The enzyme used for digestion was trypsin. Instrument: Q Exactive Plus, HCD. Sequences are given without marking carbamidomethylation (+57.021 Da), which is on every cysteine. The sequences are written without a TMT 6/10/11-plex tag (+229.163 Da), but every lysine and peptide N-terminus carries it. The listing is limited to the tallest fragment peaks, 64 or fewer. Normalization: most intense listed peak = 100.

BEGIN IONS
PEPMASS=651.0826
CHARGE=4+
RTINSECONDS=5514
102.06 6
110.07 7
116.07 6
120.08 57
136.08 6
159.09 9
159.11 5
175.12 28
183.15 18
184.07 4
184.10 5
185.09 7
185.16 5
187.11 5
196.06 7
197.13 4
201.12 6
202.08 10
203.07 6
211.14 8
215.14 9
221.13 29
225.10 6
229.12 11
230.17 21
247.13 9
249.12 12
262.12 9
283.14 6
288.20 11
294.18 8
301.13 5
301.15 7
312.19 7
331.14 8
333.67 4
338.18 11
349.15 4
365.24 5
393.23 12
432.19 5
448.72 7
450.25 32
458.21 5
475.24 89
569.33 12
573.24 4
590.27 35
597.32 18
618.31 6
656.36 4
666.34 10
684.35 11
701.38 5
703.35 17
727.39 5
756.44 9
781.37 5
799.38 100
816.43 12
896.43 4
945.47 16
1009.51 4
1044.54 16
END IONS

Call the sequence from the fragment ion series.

Since the precursor at m/z 651.0826 has charge 4+, its neutral mass is 2600.301 Da.

In the y series, reading runs from the C-terminus and begins at water plus a proton (19.018):
y1 175.12: +156.10 = R
y2 338.18: +163.06 = Y
y3 475.24: +137.06 = H
y4 590.27: +115.03 = perhaps D
y5 703.35: +113.08 = L/I
y6 816.43: +113.08 = L/I
y7 945.47: +129.04 = E
y8 1044.54: +99.07 = V
How far from the last y ion to MH+? 1556.77 = a gap (residues unknown)

From a start of one proton (1.007), the b ions read from the N-terminal end:
b1 393.23: +392.22 = Y with the terminal +229.16
b2 450.25: +57.02 = G
b3 597.32: +147.07 = F
b4 684.35: +87.03 = S
b5 799.38: +115.03 = D
b6 896.43: +97.05 = P
b7 1009.51: +113.08 = L/I

Between the cleavages of b 1009.51 and y 1044.54, by the precursor mass: 548.27 = a gap (residues unknown)

These singly charged ions give only part of the sequence: YGFSDPL[548.27]VELL[115.03]HYR. L = Leu or Ile.

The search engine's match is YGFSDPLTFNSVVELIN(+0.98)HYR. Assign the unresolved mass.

TFNSV weighs 548.259, for the gap of 548.27.
N(+0.98) weighs 115.027, for the gap of 115.03.
Peptide mass: 2600.311 Da (calculated).

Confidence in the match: very high, 99%
What each peak is: {"immonium E": 102.06, "immonium H": 110.07, "immonium F": 120.08, "immonium Y": 136.08, "internal SV-CO": 159.11, "y1": 175.12, "internal PL-CO": 183.15, "internal NS-H2O": 184.07, "internal SV": 187.11, "internal LT-H2O": 197.13, "internal VE-CO": 201.12, "internal NS": 202.08, "internal SD": 203.07, "internal PL": 211.14, "internal LT": 215.14, "internal TF-CO": 221.13, "internal VE": 229.12, "whole tag": 230.17, "internal TF": 249.12, "internal FN": 262.12, "internal NSV-H2O": 283.14, "internal PLT-H2O": 294.18, "internal HY": 301.13, "internal NSV": 301.15, "internal PLT": 312.19, "internal FNS-H2O": 331.14, "y2": 338.18, "internal FNS": 349.15, "a1": 365.24, "b1": 393.23, "b2": 450.25, "y3-NH3": 458.21, "y3": 475.24, "a3": 569.33, "y4-NH3": 573.24, "y4": 590.27, "b3": 597.32, "a4": 656.36, "b4-H2O": 666.34, "b4": 684.35, "y5": 703.35, "b5-H2O": 781.37, "b5": 799.38, "y6": 816.43, "b6": 896.43, "y7": 945.47, "b7": 1009.51, "y8": 1044.54}